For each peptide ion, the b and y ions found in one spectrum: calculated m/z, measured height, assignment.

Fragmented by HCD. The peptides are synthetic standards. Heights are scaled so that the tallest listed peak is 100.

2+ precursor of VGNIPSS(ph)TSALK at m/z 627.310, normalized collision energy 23
-----
m/z 147.113, abundance 3, ann y1;
m/z 157.097, abundance 1, ann b2;
m/z 271.140, abundance 31, ann b3;
m/z 384.224, abundance 32, ann b4;
m/z 435.702, abundance 4, ann y8^2;
m/z 492.244, abundance 1, ann y9^2;
m/z 519.314, abundance 1, ann y5;
m/z 549.266, abundance 2, ann y10^2;
m/z 577.776, abundance 6, ann y11^2;
m/z 686.312, abundance 1, ann y6;
m/z 870.397, abundance 100, ann y8;
m/z 983.481, abundance 4, ann y9;
m/z 1097.524, abundance 1, ann y10;
m/z 1107.508, abundance 1, ann b11;
m/z 1154.545, abundance 2, ann y11
-----

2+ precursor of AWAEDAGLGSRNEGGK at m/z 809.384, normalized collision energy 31
-----
m/z 147.113, abundance 11, ann y1;
m/z 204.134, abundance 8, ann y2;
m/z 258.124, abundance 100, ann b2;
m/z 261.156, abundance 22, ann y3;
m/z 329.161, abundance 27, ann b3;
m/z 390.198, abundance 3, ann y4;
m/z 458.203, abundance 8, ann b4;
m/z 487.754, abundance 3, ann y10^2;
m/z 504.241, abundance 5, ann y5;
m/z 523.273, abundance 24, ann y11^2;
m/z 573.230, abundance 8, ann b5;
m/z 580.786, abundance 16, ann y12^2;
m/z 644.267, abundance 3, ann b6;
m/z 645.308, abundance 19, ann y13^2;
m/z 660.342, abundance 5, ann y6;
m/z 680.826, abundance 57, ann y14^2;
m/z 701.289, abundance 5, ann b7;
m/z 747.374, abundance 11, ann y7;
m/z 773.866, abundance 24, ann y15^2;
m/z 804.396, abundance 57, ann y8;
m/z 814.373, abundance 3, ann b8;
m/z 917.480, abundance 24, ann y9;
m/z 974.501, abundance 70, ann y10;
m/z 1045.538, abundance 62, ann y11;
m/z 1160.565, abundance 49, ann y12;
m/z 1228.571, abundance 3, ann b12;
m/z 1289.608, abundance 38, ann y13;
m/z 1357.613, abundance 8, ann b13;
m/z 1360.645, abundance 62, ann y14;
m/z 1414.635, abundance 5, ann b14;
m/z 1471.656, abundance 5, ann b15
-----

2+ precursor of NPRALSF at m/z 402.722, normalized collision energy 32
-----
m/z 166.086, abundance 100, ann y1;
m/z 212.103, abundance 2, ann b2;
m/z 220.124, abundance 4, ann b4^2;
m/z 253.118, abundance 47, ann y2;
m/z 368.204, abundance 17, ann b3;
m/z 439.241, abundance 32, ann b4;
m/z 552.325, abundance 44, ann b5;
m/z 593.341, abundance 9, ann y5;
m/z 639.357, abundance 26, ann b6;
m/z 690.393, abundance 20, ann y6
-----

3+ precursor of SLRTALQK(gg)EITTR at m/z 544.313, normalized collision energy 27
-----
m/z 175.119, abundance 6, ann y1;
m/z 265.158, abundance 4, ann b5^2;
m/z 276.167, abundance 11, ann y2;
m/z 321.700, abundance 5, ann b6^2;
m/z 357.224, abundance 5, ann b3;
m/z 377.214, abundance 58, ann y3;
m/z 385.730, abundance 11, ann b7^2;
m/z 431.243, abundance 33, ann y6^2;
m/z 490.298, abundance 73, ann y4;
m/z 495.272, abundance 16, ann y7^2;
m/z 506.799, abundance 38, ann b8^2;
m/z 529.309, abundance 31, ann b5;
m/z 571.320, abundance 27, ann b9^2;
m/z 619.341, abundance 100, ann y5;
m/z 627.862, abundance 13, ann b10^2;
m/z 642.393, abundance 61, ann b6;
m/z 715.907, abundance 11, ann y11^2;
m/z 770.452, abundance 71, ann b7;
m/z 861.479, abundance 53, ann y6;
m/z 989.537, abundance 8, ann y7
-----

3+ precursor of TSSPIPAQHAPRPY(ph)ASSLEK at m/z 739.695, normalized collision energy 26
-----
m/z 147.113, abundance 4, ann y1;
m/z 189.087, abundance 2, ann b2;
m/z 276.119, abundance 2, ann b3;
m/z 373.172, abundance 2, ann b4;
m/z 486.256, abundance 4, ann b5;
m/z 614.292, abundance 2, ann y10^2;
m/z 622.331, abundance 2, ann b12^2;
m/z 649.811, abundance 1, ann y11^2;
m/z 718.340, abundance 2, ann y12^2;
m/z 817.888, abundance 5, ann y14^2;
m/z 866.414, abundance 100, ann y15^2;
m/z 922.956, abundance 7, ann y16^2;
m/z 971.483, abundance 41, ann y17^2;
m/z 974.423, abundance 2, ann y8;
m/z 1014.999, abundance 8, ann y18^2;
m/z 1035.986, abundance 2, ann b19^2
-----

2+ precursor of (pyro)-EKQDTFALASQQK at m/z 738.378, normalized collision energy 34
-----
m/z 147.113, abundance 20, ann y1;
m/z 240.134, abundance 84, ann b2;
m/z 275.171, abundance 38, ann y2;
m/z 368.193, abundance 45, ann b3;
m/z 403.230, abundance 20, ann y3;
m/z 458.232, abundance 2, ann b8^2;
m/z 483.220, abundance 61, ann b4;
m/z 490.262, abundance 90, ann y4;
m/z 561.299, abundance 100, ann y5;
m/z 584.267, abundance 13, ann b5;
m/z 601.296, abundance 7, ann b11^2;
m/z 674.383, abundance 69, ann y6;
m/z 731.336, abundance 10, ann b6;
m/z 745.420, abundance 91, ann y7;
m/z 802.373, abundance 14, ann b7;
m/z 892.489, abundance 60, ann y8;
m/z 915.457, abundance 10, ann b8;
m/z 986.494, abundance 4, ann b9;
m/z 993.536, abundance 34, ann y9;
m/z 1073.526, abundance 6, ann b10;
m/z 1108.563, abundance 39, ann y10;
m/z 1201.585, abundance 2, ann b11;
m/z 1236.622, abundance 9, ann y11
-----

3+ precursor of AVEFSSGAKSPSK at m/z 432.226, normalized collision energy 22
-----
m/z 171.113, abundance 17, ann b2;
m/z 300.155, abundance 1, ann b3;
m/z 381.211, abundance 2, ann y8^2;
m/z 418.230, abundance 1, ann y4;
m/z 424.727, abundance 6, ann y9^2;
m/z 498.261, abundance 18, ann y10^2;
m/z 562.783, abundance 100, ann y11^2;
m/z 612.317, abundance 6, ann y12^2;
m/z 674.383, abundance 1, ann y7;
m/z 761.415, abundance 2, ann y8;
m/z 848.447, abundance 3, ann y9
-----

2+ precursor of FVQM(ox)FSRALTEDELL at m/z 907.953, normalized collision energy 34
-----
m/z 132.102, abundance 38, ann y1;
m/z 245.186, abundance 85, ann y2;
m/z 247.144, abundance 82, ann b2;
m/z 375.203, abundance 74, ann b3;
m/z 456.723, abundance 20, ann b7^2;
m/z 492.242, abundance 43, ann b8^2;
m/z 522.238, abundance 26, ann b4;
m/z 599.308, abundance 19, ann b10^2;
m/z 669.307, abundance 14, ann b5;
m/z 721.343, abundance 20, ann b12^2;
m/z 785.864, abundance 16, ann b13^2;
m/z 834.419, abundance 9, ann y14^2;
m/z 912.440, abundance 35, ann b7;
m/z 983.477, abundance 54, ann b8;
m/z 1059.568, abundance 15, ann y9;
m/z 1096.561, abundance 100, ann b9;
m/z 1146.600, abundance 42, ann y10;
m/z 1197.609, abundance 39, ann b10;
m/z 1293.668, abundance 39, ann y11;
m/z 1326.651, abundance 30, ann b11;
m/z 1441.678, abundance 72, ann b12;
m/z 1570.721, abundance 62, ann b13
-----

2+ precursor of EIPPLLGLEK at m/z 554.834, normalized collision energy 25
-----
m/z 243.134, abundance 4, ann b2;
m/z 433.771, abundance 100, ann y8^2;
m/z 446.261, abundance 1, ann y4;
m/z 769.482, abundance 5, ann y7;
m/z 866.535, abundance 14, ann y8
-----